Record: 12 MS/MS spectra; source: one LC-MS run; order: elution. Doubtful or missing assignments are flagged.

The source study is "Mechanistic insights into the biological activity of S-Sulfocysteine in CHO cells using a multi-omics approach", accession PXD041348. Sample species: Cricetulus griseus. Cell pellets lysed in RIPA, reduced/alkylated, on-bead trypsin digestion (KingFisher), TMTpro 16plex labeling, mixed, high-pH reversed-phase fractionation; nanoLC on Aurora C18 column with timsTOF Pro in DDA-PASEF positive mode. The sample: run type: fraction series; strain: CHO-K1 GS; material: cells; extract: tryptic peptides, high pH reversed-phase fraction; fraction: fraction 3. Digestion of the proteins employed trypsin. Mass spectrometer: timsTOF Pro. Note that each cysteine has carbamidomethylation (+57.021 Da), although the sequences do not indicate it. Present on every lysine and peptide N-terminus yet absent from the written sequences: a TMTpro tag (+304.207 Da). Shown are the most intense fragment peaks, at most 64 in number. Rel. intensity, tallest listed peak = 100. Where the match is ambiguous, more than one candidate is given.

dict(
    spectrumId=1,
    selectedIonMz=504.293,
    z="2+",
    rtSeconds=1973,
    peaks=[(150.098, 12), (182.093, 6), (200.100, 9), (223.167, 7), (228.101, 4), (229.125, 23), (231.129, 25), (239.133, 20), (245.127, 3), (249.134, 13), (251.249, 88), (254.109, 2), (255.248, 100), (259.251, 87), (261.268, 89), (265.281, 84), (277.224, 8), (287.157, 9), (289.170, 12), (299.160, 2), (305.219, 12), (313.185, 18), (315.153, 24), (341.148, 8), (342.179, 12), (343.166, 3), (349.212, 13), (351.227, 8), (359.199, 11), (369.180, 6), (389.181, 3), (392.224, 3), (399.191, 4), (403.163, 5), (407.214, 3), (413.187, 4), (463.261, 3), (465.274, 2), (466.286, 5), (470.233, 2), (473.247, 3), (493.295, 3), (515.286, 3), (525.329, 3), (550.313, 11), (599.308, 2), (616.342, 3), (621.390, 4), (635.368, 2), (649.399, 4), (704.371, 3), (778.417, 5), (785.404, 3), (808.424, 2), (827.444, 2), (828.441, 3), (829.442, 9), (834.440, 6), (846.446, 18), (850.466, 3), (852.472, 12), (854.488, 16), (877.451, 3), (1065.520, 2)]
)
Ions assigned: [(359.199, "y3 +PSR"), (515.286, "y5 +GV"), (616.342, "y6 +T"), (493.295, "b2 +ST"), (550.313, "b3 +G"), (245.127, "y2-NH3"), (342.179, "y3-NH3"), (599.308, "y6-NH3")]
Best match: STGVPSR
P(correct): 90%
Chemical formula: C36[13C]7H75N11[15N]2O14

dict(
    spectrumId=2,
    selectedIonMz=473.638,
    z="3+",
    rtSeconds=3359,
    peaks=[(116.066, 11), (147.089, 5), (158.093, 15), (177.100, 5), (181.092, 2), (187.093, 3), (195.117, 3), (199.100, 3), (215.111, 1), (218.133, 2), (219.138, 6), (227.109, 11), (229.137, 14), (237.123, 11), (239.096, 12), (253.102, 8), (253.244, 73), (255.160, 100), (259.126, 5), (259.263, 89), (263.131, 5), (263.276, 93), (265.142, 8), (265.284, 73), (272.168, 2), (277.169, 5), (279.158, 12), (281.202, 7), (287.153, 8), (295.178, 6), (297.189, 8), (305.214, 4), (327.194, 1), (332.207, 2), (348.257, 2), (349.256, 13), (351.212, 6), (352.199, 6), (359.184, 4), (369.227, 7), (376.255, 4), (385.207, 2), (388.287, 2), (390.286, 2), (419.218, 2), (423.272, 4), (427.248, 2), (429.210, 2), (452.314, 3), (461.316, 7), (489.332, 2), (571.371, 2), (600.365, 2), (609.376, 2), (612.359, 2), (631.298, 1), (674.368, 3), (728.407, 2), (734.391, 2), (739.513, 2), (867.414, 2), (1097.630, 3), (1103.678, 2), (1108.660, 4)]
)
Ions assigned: [(272.168, "y2 +PR"), (369.227, "y3 +P"), (376.255, "b1 +A"), (489.332, "b2 +L"), (461.316, "b3^2+ +K"), (158.093, "y1-NH3"), (351.212, "y3-H2O"), (352.199, "y3-NH3"), (452.314, "b3-H2O^2+"), (348.257, "a1"), (305.214, "tag ion")]
Best match: ALKEPPR
P(correct): 90%
Chemical formula: C52[13C]14H113N13[15N]4O16

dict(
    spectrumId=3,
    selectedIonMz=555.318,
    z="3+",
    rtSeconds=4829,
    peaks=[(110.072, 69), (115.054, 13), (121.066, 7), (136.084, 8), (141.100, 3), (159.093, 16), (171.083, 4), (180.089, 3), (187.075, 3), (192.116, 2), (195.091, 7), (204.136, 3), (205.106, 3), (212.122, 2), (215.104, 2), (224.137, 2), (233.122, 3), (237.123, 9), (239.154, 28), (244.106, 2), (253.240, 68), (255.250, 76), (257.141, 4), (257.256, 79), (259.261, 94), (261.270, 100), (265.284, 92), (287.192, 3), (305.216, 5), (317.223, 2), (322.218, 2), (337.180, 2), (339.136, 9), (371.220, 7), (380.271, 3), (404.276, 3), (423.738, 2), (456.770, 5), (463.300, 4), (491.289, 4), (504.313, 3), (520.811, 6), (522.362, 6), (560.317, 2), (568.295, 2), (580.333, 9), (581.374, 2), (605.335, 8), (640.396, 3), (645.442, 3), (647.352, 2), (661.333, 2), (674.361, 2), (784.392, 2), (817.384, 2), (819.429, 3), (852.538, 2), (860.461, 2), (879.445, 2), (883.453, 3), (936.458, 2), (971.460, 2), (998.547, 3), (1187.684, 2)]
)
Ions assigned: [(522.362, "y2 +AK"), (491.289, "b1 +W"), (605.335, "b2 +N"), (819.429, "b4 +VD"), (463.300, "a1"), (110.072, "immonium H"), (159.093, "immonium W"), (305.216, "tag ion")]
Best match: WNVDSVHAK
P(correct): 90%
Chemical formula: C63[13C]14H120N16[15N]4O20

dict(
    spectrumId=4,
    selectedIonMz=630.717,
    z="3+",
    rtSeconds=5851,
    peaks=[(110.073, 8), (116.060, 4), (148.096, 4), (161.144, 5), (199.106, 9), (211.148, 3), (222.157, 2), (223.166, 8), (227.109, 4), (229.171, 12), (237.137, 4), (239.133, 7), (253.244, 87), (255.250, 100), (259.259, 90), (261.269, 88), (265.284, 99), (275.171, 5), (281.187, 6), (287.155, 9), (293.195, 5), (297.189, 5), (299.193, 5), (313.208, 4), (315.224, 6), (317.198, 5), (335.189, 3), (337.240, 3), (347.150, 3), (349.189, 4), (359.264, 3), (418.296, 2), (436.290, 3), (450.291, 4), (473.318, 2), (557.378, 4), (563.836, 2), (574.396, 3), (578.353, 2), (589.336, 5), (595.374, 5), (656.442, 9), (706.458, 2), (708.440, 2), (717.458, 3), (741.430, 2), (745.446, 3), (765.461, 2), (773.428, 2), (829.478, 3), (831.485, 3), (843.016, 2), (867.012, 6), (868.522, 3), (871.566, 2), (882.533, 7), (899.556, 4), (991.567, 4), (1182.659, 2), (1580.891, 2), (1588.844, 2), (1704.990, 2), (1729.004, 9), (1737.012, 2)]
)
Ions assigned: [(595.374, "y3 +GSK"), (708.440, "y4 +L"), (765.461, "y5 +G"), (991.567, "y7 +PE"), (418.296, "b1 +L"), (574.396, "b2 +R"), (337.240, "b3^2+ +V"), (899.556, "b5 +PE"), (450.291, "b5^2+"), (1182.659, "b8 +PEG"), (578.353, "y3-NH3"), (557.378, "b2-NH3"), (656.442, "b3-NH3"), (882.533, "b5-NH3"), (871.566, "a5")]
Best match: LRVPEPEGLGSK
P(correct): 90%
Chemical formula: C72[13C]14H146N18[15N]4O24

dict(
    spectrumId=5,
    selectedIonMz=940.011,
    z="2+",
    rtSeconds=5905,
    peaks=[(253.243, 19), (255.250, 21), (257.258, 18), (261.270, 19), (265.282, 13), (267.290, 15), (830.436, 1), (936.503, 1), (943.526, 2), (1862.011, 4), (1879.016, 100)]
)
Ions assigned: [(936.503, "y6"), (830.436, "b5"), (943.526, "b6 +L"), (1879.016, "parent")]
Best match: SGYFALGNEQGK
P(correct): 60%

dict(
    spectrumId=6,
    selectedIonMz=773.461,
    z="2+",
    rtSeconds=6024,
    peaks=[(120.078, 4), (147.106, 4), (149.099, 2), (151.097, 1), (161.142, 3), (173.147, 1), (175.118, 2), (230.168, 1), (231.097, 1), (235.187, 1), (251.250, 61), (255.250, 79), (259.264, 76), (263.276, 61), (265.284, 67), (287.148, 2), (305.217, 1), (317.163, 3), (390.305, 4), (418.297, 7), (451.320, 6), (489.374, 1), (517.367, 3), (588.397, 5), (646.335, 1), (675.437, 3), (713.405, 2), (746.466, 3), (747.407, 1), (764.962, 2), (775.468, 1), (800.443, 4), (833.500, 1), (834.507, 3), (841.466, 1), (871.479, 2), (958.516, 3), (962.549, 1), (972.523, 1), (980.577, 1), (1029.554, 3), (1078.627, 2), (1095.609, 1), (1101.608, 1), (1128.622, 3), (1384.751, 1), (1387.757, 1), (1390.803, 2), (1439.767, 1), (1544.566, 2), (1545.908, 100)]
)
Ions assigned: [(451.320, "y1 +K"), (713.405, "y3 +FD"), (800.443, "y4 +S"), (871.479, "y5 +A"), (958.516, "y6 +S"), (1029.554, "y7 +A"), (1128.622, "y8 +V"), (418.297, "b1 +I"), (517.367, "b2 +V"), (588.397, "b3 +A"), (675.437, "b4 +S"), (746.466, "b5 +A"), (833.500, "b6 +S"), (980.577, "b7 +F"), (1095.609, "b8 +D"), (962.549, "b7-H2O"), (390.305, "a1"), (489.374, "a2"), (764.962, "parent-NH3^2+"), (1545.908, "parent"), (120.078, "immonium F"), (305.217, "tag ion")]
Best match: IVASASFDK
P(correct): 90%
Chemical formula: C58[13C]14H118N12[15N]4O20

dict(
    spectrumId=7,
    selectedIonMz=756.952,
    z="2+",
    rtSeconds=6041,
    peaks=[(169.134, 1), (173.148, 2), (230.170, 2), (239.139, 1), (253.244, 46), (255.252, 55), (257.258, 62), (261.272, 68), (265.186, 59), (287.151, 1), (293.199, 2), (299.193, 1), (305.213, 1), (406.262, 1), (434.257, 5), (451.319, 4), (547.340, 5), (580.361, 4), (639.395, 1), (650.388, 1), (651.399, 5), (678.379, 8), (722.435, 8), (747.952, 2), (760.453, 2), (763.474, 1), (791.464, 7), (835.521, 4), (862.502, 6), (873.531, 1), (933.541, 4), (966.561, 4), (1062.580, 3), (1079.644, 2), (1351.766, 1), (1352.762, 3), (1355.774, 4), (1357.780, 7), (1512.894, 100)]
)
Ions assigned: [(451.319, "y1 +K"), (580.361, "y2 +E"), (651.399, "y3 +A"), (722.435, "y4 +A"), (835.521, "y5 +I"), (966.561, "y6 +M"), (1079.644, "y7 +I"), (434.257, "b1 +E"), (547.340, "b2 +I"), (678.379, "b3 +M"), (791.464, "b4 +I"), (862.502, "b5 +A"), (933.541, "b6 +A"), (1062.580, "b7 +E"), (406.262, "a1"), (650.388, "a3"), (763.474, "a4"), (747.952, "parent-H2O^2+"), (1512.894, "parent"), (305.213, "tag ion")]
Best match: EIMIAAEK
P(correct): 90%
Chemical formula: C55[13C]14H119N11[15N]4O19S

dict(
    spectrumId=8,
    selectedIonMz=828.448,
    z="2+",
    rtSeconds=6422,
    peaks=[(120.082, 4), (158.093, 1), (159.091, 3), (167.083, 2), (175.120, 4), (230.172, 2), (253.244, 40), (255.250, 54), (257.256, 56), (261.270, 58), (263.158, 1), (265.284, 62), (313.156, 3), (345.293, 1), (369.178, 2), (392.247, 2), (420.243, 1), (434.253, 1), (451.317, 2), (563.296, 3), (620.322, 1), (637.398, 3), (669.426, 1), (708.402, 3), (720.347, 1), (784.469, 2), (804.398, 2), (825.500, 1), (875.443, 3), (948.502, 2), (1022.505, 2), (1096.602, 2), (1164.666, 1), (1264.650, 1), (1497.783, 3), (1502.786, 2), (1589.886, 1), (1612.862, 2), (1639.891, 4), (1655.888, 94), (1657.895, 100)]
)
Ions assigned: [(175.120, "y1 +R"), (708.402, "y6"), (1264.650, "y12"), (392.247, "b1 +S"), (948.502, "b7"), (158.093, "y1-NH3"), (1655.888, "parent"), (120.082, "immonium F")]
Best match: SPSLGSDLTFATR
P(correct): 90%
Chemical formula: C66[13C]7H119N17[15N]2O24

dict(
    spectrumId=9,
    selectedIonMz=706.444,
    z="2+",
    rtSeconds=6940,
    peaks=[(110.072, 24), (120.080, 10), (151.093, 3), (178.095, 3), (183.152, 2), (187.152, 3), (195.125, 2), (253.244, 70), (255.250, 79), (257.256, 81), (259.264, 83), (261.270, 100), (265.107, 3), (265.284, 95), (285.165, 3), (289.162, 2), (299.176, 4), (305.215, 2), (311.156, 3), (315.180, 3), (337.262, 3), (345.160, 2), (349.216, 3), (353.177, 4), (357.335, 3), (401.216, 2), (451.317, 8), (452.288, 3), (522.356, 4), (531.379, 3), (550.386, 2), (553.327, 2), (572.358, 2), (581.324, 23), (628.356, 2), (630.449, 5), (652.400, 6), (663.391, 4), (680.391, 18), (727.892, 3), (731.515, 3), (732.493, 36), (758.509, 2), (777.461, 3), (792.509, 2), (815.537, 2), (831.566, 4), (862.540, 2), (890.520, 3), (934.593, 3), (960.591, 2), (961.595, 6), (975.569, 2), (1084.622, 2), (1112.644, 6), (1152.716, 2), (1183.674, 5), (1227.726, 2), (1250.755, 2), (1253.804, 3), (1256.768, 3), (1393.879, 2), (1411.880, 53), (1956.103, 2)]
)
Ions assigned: [(451.317, "y1 +K"), (522.356, "y2 +A"), (732.493, "y4 +PI"), (831.566, "y5 +V"), (960.591, "y6 +E"), (452.288, "b1 +F"), (581.324, "b2 +E"), (680.391, "b3 +V"), (777.461, "b4 +P"), (890.520, "b5 +I"), (553.327, "a2"), (652.400, "a3"), (862.540, "a5"), (1411.880, "parent"), (120.080, "immonium F"), (305.215, "tag ion")]
Best match: FEVPIAK
P(correct): 90%
Chemical formula: C55[13C]14H112N10[15N]4O16

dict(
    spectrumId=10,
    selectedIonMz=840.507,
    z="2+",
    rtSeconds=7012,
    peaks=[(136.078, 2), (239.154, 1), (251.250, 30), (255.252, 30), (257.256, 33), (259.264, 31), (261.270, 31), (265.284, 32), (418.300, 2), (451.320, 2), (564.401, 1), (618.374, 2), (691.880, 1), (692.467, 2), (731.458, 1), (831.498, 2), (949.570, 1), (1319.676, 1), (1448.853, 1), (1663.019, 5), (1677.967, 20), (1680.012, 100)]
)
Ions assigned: [(451.320, "y1 +K"), (564.401, "y2 +L"), (692.467, "y3 +Q"), (949.570, "y5 +QE"), (418.300, "b1 +L"), (618.374, "b3 +AE"), (731.458, "b4 +L"), (831.498, "parent-H2O^2+"), (1680.012, "parent")]
Best match: LAELQEQLK
P(correct): 90%
Chemical formula: C63[13C]14H132N14[15N]4O22

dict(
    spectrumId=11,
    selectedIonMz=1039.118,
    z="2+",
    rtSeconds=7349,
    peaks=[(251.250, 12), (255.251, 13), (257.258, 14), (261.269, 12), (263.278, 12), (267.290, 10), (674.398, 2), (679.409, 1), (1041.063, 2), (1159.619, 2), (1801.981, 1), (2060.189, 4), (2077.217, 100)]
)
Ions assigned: [(2077.217, "parent")]
Best match: LQQQLAQAQEALK
P(correct): 60%

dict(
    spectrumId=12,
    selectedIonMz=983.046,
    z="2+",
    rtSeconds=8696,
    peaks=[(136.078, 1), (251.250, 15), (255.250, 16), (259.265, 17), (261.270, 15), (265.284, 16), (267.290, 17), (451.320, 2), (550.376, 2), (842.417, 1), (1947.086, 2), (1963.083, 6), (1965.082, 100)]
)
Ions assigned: [(451.320, "y1 +K"), (842.417, "b5"), (1965.082, "parent"), (136.078, "immonium Y")]
Best match: SSAYESLMEIVK
P(correct): 60%